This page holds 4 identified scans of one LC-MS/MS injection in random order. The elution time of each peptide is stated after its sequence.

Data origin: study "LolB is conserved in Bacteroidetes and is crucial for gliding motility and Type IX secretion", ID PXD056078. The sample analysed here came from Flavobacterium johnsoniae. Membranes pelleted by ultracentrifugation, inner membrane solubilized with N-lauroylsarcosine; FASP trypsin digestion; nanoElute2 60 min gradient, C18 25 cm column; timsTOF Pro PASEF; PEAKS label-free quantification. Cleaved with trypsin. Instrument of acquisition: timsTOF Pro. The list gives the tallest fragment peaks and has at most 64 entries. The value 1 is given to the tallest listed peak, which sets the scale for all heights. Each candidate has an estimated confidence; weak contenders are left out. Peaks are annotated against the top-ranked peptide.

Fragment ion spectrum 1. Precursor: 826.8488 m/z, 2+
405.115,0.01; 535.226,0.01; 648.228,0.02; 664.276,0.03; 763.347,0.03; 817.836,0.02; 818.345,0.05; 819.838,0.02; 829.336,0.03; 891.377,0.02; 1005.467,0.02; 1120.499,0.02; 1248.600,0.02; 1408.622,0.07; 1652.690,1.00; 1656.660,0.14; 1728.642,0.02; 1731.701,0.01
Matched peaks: 535.226 y5, 664.276 y6, 763.347 y7, 1005.467 y9, 1120.499 y10, 1248.600 y11, 1408.622 y12, 405.115 b3, 648.228 b5, 817.836 parent-H2O++, 818.345 parent-NH3++, 1652.690 parent
Interpretation: EDC(cam)KDIEVEMGDGR
Est. probability: 99%
Elution time: 22.4 minutes

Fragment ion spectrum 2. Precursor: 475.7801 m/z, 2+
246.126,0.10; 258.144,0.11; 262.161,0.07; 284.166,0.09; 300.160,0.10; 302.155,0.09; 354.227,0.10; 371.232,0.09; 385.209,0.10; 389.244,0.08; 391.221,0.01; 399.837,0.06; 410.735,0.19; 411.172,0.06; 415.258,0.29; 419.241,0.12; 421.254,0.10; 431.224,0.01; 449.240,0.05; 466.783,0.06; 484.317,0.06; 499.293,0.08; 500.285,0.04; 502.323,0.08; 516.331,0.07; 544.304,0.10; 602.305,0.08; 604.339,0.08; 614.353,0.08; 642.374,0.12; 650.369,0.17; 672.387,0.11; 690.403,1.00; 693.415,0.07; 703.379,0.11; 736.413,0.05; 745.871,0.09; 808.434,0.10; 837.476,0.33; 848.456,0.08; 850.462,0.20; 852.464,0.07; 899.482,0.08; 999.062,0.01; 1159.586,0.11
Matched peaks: 389.244 y3, 502.323 y4, 690.403 y6, 837.476 y7, 419.241 y7++, 449.240 b4, 258.144 y2-H2O, 371.232 y3-H2O, 484.317 y4-H2O, 672.387 y6-H2O, 431.224 b4-H2O, 544.304 b5-H2O, 466.783 parent-H2O++, 415.258 internal-STLL
Interpretation: LFSTLLEK
Est. probability: 95%
Elution time: 37.4 minutes

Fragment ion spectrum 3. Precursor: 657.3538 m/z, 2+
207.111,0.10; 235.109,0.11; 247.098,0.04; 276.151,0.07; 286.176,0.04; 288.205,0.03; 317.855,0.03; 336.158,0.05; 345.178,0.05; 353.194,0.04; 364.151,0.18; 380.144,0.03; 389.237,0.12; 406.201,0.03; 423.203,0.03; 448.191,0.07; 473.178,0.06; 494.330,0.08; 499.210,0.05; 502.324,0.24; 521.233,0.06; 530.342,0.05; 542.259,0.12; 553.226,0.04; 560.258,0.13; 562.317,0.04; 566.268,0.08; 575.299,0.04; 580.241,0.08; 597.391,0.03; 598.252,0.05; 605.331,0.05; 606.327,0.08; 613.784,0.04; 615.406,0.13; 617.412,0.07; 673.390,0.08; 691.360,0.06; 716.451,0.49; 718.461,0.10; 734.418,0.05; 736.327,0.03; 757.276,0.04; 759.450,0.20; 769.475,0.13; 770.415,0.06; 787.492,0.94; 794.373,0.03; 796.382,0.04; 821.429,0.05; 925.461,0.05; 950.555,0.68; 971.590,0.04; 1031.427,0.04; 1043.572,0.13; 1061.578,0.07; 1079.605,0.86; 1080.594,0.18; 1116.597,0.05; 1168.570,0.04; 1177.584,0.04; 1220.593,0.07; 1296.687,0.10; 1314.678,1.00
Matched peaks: 276.151 y2, 389.237 y3, 502.324 y4, 615.406 y5, 716.451 y6, 787.492 y7, 950.555 y8, 1079.605 y9, 235.109 b2, 364.151 b3, 598.252 b5, 925.461 b8, 597.391 y5-H2O, 769.475 y7-H2O, 1061.578 y9-H2O, 605.331 y10-NH3++, 580.241 b5-H2O, 794.373 b7-H2O, 207.111 a2, 336.158 a3, 286.176 internal-ATI
Interpretation: SFEYATILLEK
Est. probability: 99%
Elution time: 45.6 minutes

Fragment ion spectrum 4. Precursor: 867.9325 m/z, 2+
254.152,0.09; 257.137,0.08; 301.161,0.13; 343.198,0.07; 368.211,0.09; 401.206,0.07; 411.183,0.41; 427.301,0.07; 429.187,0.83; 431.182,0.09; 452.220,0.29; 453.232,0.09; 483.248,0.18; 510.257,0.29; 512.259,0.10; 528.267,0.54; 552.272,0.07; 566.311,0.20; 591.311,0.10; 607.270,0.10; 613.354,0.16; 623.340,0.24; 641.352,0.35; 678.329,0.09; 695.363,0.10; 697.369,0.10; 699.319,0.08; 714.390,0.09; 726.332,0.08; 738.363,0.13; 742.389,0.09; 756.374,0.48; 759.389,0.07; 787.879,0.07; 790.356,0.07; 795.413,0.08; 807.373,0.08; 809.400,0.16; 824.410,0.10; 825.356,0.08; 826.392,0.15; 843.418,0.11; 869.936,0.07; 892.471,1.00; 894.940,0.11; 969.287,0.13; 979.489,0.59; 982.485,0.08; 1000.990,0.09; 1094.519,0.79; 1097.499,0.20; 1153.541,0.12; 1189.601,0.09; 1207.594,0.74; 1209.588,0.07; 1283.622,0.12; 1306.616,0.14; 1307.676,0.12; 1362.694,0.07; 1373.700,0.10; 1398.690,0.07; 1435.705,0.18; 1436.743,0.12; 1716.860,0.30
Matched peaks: 452.220 y3, 795.413 y6, 979.489 y8, 1094.519 y9, 1207.594 y10, 1435.705 y12, 528.267 b5, 641.352 b6, 756.374 b7, 843.418 b8, 1283.622 b12, 1189.601 y10-H2O, 411.183 b4-H2O, 510.257 b5-H2O, 623.340 b6-H2O, 738.363 b7-H2O, 613.354 a6
Interpretation: EGLEVLDSPTEINYR
Est. probability: 99%
Elution time: 40.4 minutes